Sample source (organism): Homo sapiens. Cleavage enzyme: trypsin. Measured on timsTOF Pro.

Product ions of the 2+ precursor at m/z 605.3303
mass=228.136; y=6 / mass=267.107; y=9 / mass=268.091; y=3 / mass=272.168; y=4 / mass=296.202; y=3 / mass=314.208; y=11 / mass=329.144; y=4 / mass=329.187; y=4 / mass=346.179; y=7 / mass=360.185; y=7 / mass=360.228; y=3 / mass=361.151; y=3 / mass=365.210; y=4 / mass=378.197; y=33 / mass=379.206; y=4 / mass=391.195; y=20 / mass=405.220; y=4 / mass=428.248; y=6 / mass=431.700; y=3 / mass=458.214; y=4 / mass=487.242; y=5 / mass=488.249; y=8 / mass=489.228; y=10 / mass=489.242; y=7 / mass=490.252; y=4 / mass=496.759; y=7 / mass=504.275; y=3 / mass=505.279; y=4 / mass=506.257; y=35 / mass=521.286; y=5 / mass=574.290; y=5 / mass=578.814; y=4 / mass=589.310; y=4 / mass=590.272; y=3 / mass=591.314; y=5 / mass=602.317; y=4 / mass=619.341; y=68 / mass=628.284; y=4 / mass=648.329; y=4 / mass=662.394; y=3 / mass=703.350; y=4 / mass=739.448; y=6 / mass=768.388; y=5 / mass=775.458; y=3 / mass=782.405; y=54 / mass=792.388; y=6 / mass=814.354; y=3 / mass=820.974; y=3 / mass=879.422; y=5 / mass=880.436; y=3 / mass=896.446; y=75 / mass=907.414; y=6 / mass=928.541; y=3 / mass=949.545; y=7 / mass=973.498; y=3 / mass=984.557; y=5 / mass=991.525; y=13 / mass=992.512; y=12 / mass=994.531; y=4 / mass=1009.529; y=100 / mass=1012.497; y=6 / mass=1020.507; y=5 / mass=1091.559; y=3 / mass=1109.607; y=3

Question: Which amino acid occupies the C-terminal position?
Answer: Residue: lysine (K).

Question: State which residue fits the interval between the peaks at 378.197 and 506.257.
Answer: Observed difference: 128.060. Matching residue: glutamine (Q). Residue mass: 128.059.

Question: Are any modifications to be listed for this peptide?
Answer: No, none to report.

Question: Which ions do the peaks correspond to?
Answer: 378.197 (y4) | 506.257 (y5) | 619.341 (y6) | 782.405 (y7) | 896.446 (y8) | 1009.529 (y9) | 314.208 (b3) | 428.248 (b4) | 591.314 (b5) | 360.185 (y4-H2O) | 488.249 (y5-H2O) | 489.228 (y5-NH3) | 602.317 (y6-NH3) | 879.422 (y8-NH3) | 991.525 (y9-H2O) | 992.512 (y9-NH3) | 496.759 (y9-NH3++) | 574.290 (b5-NH3) | 228.136 (int. LN) | 391.195 (int. LNY)

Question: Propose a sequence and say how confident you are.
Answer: TVLNYLQSSGK
Chance of being right: 99%